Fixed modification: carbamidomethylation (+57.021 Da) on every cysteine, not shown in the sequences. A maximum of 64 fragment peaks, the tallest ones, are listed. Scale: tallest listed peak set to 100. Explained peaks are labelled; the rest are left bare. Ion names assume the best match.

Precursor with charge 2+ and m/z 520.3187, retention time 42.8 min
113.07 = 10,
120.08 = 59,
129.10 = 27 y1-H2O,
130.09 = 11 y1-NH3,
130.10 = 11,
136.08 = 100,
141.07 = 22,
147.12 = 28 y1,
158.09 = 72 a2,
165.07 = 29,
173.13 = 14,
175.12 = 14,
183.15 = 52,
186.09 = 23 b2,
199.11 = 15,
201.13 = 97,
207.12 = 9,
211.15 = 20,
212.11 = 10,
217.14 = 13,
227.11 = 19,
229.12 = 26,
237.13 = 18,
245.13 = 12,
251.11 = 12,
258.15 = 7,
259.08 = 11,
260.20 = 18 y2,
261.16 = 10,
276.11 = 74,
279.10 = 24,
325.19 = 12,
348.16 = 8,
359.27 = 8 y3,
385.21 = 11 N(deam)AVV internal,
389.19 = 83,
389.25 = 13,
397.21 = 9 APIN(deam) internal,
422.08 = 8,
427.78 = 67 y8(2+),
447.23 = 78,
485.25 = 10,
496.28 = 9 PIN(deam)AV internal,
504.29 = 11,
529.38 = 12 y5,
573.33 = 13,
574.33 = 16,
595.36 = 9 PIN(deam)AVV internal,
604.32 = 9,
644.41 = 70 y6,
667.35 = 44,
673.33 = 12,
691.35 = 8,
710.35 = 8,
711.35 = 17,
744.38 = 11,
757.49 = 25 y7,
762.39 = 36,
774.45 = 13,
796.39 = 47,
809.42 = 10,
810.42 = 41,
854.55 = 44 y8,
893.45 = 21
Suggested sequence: NAPIN(deam)AVVLK - 99%
PTMs: deamidation on N5; Molecular formula: C47H82N12O14; Backbone bonds with an ion: 7 of 9; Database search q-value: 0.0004

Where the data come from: Experimental condition: material: bacterial cells; medium: meat simulation medium; time: exponential growth phase. Enzyme: trypsin. MS2 spectra: HCD, acquired on Q Exactive HF-X.